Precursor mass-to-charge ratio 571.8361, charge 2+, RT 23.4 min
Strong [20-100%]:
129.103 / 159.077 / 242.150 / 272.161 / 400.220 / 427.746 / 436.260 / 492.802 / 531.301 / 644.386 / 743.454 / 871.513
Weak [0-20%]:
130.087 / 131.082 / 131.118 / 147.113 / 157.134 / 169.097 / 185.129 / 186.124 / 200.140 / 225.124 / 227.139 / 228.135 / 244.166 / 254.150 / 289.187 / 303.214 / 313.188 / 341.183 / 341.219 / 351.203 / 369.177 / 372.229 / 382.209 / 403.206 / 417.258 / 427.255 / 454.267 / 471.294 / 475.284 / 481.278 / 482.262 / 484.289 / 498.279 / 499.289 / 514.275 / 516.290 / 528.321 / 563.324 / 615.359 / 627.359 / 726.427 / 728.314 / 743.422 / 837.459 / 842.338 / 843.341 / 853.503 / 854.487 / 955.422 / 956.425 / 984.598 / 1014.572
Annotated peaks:
y1	147.113
y2	303.214
y3	417.258
y4	531.301
y5	644.386
y6	743.454
y6++	372.229
y7	871.513
y7++	436.260
y8	984.598
y8++	492.802
y9++	528.321
b2	159.077
b3	272.161
b4	400.220
b5	499.289
y1-H2O	129.103
y1-NH3	130.087
y4-NH3	514.275
y5-NH3	627.359
y7-NH3	854.487
y7-NH3++	427.746
y8-NH3++	484.289
b3-H2O	254.150
b4-H2O	382.209
b5-H2O	481.278
b5-NH3	482.262
a2	131.082
a3	244.166
a5	471.294
p-NH3++	563.324
internal AL-CO	157.134
internal AL	185.129
internal QV-CO	200.140
internal QV	228.135
internal LQ	242.150
internal ALQ	313.188
internal LQV	341.219
internal INNR	498.279
Sequences that fit:
* SALQVINNRK, 0.99
Mods: none | Theoretical neutral mass: 1141.6568 Da | Error: +0.8 ppm | Matched intensity: 82% | Bonds covered: 9 of 9 | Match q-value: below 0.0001 | Protein match: Oxidoreductase, YkgE/YkgF-like (SMUL_1318, A0AA86ALB8) | Order not fixed by the main ion series: none

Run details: The study covers Sulfurospirillum multivorans and Sulfurospirillum cavolei NBRC 109482. The sample: material: cells; extract: crude extract, short SDS gel cleanup. Digestion enzyme: trypsin. Fragmentation by HCD; spectra measured on Orbitrap Fusion.